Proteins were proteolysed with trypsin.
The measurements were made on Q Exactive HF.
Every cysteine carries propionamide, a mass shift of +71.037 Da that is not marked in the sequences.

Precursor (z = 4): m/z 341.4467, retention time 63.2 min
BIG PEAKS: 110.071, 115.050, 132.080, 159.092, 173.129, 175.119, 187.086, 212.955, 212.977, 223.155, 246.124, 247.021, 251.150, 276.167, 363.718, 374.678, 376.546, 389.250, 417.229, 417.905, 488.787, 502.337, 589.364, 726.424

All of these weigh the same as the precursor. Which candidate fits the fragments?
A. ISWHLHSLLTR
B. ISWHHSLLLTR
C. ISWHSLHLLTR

Candidate A: ISWHLHSLLTR.

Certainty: 99%
Fragment ions: {"110.071": "Imm-H", "159.092": "Imm-W", "173.129": "a2", "175.119": "y1", "223.155": "int. HL-CO", "251.150": "int. HL", "276.167": "y2", "363.718": "y6++", "389.250": "y3", "417.229": "y10+++", "488.787": "y8++", "502.337": "y4", "589.364": "y5", "726.424": "y6"}